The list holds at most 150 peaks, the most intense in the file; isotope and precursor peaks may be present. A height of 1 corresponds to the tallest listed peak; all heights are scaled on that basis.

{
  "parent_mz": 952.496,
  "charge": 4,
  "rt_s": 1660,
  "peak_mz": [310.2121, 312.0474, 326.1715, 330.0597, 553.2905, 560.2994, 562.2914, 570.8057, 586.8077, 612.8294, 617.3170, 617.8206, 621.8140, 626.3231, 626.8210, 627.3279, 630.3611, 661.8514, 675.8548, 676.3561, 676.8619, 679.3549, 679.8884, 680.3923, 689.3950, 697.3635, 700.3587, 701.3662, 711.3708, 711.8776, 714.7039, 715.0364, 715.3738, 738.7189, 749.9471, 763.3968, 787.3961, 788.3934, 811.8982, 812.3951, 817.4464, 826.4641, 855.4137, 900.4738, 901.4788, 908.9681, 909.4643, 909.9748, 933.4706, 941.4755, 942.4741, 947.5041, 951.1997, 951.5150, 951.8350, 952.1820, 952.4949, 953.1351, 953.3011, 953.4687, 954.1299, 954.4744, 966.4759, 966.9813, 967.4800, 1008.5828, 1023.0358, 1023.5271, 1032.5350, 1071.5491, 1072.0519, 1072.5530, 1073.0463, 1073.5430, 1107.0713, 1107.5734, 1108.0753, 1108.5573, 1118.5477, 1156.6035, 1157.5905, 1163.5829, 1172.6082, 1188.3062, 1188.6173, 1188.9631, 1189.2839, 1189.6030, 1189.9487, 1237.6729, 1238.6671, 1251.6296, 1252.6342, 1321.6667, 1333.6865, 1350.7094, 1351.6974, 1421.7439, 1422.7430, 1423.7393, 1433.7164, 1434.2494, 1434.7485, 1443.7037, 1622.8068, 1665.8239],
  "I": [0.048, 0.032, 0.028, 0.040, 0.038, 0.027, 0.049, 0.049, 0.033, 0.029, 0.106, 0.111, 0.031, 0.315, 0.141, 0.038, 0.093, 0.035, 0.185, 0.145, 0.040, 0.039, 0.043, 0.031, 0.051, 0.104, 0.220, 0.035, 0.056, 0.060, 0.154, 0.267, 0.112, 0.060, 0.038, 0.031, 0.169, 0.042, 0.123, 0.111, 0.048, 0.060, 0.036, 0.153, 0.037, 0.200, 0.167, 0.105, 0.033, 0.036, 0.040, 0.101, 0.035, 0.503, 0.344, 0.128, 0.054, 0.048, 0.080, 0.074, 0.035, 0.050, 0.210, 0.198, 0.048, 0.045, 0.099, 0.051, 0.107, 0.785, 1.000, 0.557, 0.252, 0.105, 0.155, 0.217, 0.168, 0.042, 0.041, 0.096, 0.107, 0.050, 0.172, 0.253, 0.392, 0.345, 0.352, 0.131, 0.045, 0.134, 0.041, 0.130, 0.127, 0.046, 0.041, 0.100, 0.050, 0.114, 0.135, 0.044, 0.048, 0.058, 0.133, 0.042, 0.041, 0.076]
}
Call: MIPLVYSHPEVTQVAPLDGSGGRFQNILSPEQQAK, probability 90%
PTMs: none | Elemental formula: C169H268N46O52S | Calculated mass: 3805.9461 Da | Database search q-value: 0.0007 | Protein match: ABC-type transporter, permease component (CCNA_02172, A0A0H3C964) | Residues: 75-109 | Species: Caulobacter vibrioides | Order taken from the database: M1-H8, P9-Q13, G19-I27, P30-K35
Marked peaks:
ion	m/z
y20++ isotope	1072.0519
y20++	1071.5491
y20++ 2nd isotope	1072.5530
y20+++ isotope	715.0364
y20++ 3rd isotope	1073.0463
y6	700.3587
y21++ isotope	1107.5734
y18++	966.4759
y17++	908.9681
y18++ isotope	966.9813
y7	787.3961
y21++ 2nd isotope	1108.0753
y17++ isotope	909.4643
y21++	1107.0713
y20+++	714.7039
y8	900.4738
y11-H2O	1237.6729
y20+++ 2nd isotope	715.3738
internal PLVYSH	697.3635
y19++	1023.0358
y22++	1156.6035
p++++	952.4949
internal PLV	310.2121
y27++	1433.7164
y18++ 2nd isotope	967.4800
y7 isotope	788.3934
y11-H2O isotope	1238.6671
b8 isotope	942.4741
y8 isotope	901.4788
b8	941.4755
y6 isotope	701.3662
internal PEV	326.1715

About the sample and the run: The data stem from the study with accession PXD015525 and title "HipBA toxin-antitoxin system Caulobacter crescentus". Taxonomy: Caulobacter vibrioides NA1000. Experimental condition: strain: NA1000; material: cells; genotype: wild type; time: exponential phase; medium: PYE; extract: SCX fraction, IMAC phosphopeptide enrichment. Cleaved with trypsin. Note that the data were acquired on Q Exactive with HCD fragmentation.